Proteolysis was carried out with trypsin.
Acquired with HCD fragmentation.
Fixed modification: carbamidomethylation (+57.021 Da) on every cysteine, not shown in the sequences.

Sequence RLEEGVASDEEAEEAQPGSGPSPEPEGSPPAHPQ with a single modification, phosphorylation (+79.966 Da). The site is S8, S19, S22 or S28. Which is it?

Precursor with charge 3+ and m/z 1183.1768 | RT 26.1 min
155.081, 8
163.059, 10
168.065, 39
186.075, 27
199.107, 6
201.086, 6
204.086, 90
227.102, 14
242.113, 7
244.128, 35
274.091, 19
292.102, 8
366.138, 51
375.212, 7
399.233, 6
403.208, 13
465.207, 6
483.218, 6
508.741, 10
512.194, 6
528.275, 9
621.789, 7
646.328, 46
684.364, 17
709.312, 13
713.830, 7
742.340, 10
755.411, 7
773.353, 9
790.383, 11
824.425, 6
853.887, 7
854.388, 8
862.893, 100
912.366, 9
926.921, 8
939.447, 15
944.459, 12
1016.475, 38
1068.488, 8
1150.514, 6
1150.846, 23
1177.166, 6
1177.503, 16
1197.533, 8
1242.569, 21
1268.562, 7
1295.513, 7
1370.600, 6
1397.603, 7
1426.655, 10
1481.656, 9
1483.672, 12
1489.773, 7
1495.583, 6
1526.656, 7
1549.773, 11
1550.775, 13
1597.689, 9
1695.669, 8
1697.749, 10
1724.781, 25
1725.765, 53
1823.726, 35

Localization to S8 is in line with y18²⁺ at 862.893, y18 at 1724.781 and b16 at 1823.726; localization to S19 is not. S8, not S22, is consistent with y18²⁺ at 862.893, y18 at 1724.781 and b16 at 1823.726. The site that agrees with y18²⁺ at 862.893, y10 at 1016.475 and b16 at 1823.726 is S8 and not S28. The modification is located at S8, i.e. RLEEGVAS(ph)DEEAEEAQPGSGPSPEPEGSPPAHPQ.

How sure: 0.99
Annotated peaks: int(PG) 155.081; int(EA) 201.086; y2-NH3 227.102; int(PGS) 242.113; y2 244.128; b3 399.233; int(PPAH) 403.208; int(PGSGPS) 483.218; y10²⁺ 508.741; b4 528.275; y12²⁺ 621.789; y6 646.328; b6 684.364; y14²⁺ 713.830; y15²⁺ 742.340; y8-NH3 773.353; y8 790.383; b8-H3PO4 824.425; y18-H2O²⁺ 853.887; y18-NH3²⁺ 854.388; y18²⁺ 862.893; b16²⁺ 912.366; y19²⁺ 926.921; b9-H3PO4 939.447; y10 1016.475; b10-H3PO4 1068.488; p-H3PO4³⁺ 1150.514; p-H2O³⁺ 1177.166; p-NH3³⁺ 1177.503; b11-H3PO4 1197.533; y12 1242.569; b12-H3PO4 1268.562; b11 1295.513; b13-H3PO4 1397.603; y14 1426.655; y15 1483.672; b13 1495.583; b14-H3PO4 1526.656; b15-H3PO4 1597.689; b15 1695.669; y18 1724.781; b16 1823.726